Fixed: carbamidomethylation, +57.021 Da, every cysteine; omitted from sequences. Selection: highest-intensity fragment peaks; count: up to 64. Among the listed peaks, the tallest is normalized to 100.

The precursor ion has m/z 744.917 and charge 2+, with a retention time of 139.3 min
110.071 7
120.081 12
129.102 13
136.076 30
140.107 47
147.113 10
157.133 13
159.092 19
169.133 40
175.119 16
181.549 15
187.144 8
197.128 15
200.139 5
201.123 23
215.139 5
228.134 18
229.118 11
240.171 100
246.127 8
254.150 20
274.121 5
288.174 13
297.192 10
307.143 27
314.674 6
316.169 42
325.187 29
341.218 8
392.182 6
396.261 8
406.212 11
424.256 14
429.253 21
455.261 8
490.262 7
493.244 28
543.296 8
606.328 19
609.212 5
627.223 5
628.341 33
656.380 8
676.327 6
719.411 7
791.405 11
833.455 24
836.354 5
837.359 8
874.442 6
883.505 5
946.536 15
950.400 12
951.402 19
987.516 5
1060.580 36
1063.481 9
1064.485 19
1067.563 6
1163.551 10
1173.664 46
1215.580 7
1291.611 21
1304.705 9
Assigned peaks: y10 = 1173.664, b2 = 316.169, y9 = 1060.580, y4 = 493.244, y2 = 307.143, y7 = 833.455, b3 = 429.253, y5 = 606.328, y8 = 946.536, y1-H2O = 129.102, a2 = 288.174, a1 = 157.133, y3 = 406.212, y1 = 147.113, y11 = 1304.705, b5 = 656.380, INI internal = 341.218, b4 = 543.296, ININ internal = 455.261, y6 = 719.411, b7 = 883.505
Suggested sequence: K[Propionyl]MININILSVCK, probability 90%
Molecular formula: C65H117N17O18S2 | Theoretical neutral mass: 1487.8204 Da | Intensity explained: 36% | Source protein: Very-long-chain 3-oxoacyl-CoA reductase (HSD17B12, Q53GQ0) | Protein positions: 156-167

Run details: The study covers Escherichia coli and Homo sapiens. Experimental condition: strain: A549; material: cells; treatment: 4% formaldehyde fixation; dose: 1 mM labeling reagent; time: 30 min labeling; medium: Ham's F-12K with 10% FBS. Protease for the digest: trypsin. Fragmentation by HCD; spectra measured on Orbitrap Eclipse.